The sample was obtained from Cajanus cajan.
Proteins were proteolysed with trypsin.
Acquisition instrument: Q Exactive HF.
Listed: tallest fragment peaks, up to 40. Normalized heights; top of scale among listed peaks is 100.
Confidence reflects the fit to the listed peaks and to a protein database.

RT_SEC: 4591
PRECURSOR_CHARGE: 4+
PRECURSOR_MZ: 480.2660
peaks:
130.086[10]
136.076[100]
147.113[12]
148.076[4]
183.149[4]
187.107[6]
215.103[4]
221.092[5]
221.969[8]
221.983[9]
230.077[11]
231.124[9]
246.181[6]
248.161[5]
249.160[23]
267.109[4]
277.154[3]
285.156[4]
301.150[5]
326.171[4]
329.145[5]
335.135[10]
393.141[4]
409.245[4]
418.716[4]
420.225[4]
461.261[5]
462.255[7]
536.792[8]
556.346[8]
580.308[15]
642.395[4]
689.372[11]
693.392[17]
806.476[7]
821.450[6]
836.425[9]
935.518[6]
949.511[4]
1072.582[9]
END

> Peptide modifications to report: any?
No modification to report.

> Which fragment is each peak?
147.113 -> y1 +K; 246.181 -> y2 +V; 409.245 -> y3 +Y; 580.308 -> y5 +GN; 693.392 -> y6 +L; 806.476 -> y7 +I; 935.518 -> y8 +E; 1072.582 -> y9 +H; 536.792 -> y9++; 821.450 -> y15++; 277.154 -> b2 +LY; 130.086 -> y1-NH3; 689.372 -> b13-H2O++; 249.160 -> a2; 187.107 -> DV-CO internal; 215.103 -> DV internal; 221.092 -> YG internal; 230.077 -> GGD internal; 267.109 -> HE internal; 285.156 -> LGN internal; 329.145 -> GGDV internal; 335.135 -> GNY internal; 393.141 -> YGGD internal; 136.076 -> imm. Y

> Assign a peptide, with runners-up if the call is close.
LYGGDVLKHEILGNYVK (prob. 0.99)

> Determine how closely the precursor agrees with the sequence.
Expected m/z 480.2663; deviation -0.6 ppm.

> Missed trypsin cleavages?
1 missed: after K8.

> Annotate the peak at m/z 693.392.
The peak at m/z 693.392 is assigned to y6, which represents the last 6 residues (LGNYVK), charge 1+.